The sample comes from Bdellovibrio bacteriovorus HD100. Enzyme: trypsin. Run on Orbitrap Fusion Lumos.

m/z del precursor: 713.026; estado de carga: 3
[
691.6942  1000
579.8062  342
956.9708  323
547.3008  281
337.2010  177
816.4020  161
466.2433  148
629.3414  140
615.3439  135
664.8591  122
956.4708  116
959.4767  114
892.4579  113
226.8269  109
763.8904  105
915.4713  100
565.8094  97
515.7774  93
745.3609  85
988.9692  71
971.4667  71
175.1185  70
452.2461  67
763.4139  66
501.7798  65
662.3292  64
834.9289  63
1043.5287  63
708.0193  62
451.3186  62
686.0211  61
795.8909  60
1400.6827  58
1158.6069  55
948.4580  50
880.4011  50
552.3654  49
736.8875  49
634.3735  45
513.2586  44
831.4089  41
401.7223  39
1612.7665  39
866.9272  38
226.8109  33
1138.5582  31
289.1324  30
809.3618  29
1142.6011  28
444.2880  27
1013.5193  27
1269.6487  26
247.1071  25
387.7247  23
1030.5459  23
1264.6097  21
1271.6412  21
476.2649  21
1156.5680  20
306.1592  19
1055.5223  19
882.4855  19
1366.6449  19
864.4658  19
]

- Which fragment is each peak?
  y1 (175.1185) | y2-NH3 (289.1324) | y2 (306.1592) | b3^2+ (337.2010) | b4^2+ (401.7223) | b5^2+ (466.2433) | y4 (476.2649) | b6^2+ (515.7774) | y5 (547.3008) | b7^2+ (579.8062) | b8^2+ (629.3414) | y6 (662.3292) | b9^2+ (664.8591) | prec-CH4SO^3+ (691.6942) | y7-CH4SO (745.3609) | b11^2+ (795.8909) | y7 (809.3618) | y8-CH4SO (816.4020) | b12^2+ (831.4089) | b13^2+ (866.9272) | y8 (880.4011) | y9-CH4SO (915.4713) | b6-NH3 (1013.5193) | b6 (1030.5459) | y10-CH4SO (1043.5287) | y11-CH4SO (1142.6011) | b7 (1158.6069) | y12-CH4SO (1271.6412) | y13-CH4SO (1400.6827) | y15-CH4SO (1612.7665)

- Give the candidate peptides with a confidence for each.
  [+304.2071]-RPDEEVQVAM[+15.9949]DAAVMR - 99%
Likely co-fragmented peptide: [+304.2071]-TEVEEYTVDNTTK[+304.2071] (3+), giving y1 (451.3186) | y2 (552.3654) | b3 (634.3735) | b4 (763.4139) | y5 (882.4855) | b5 (892.4579) | b6 (1055.5223) | b7 (1156.5680)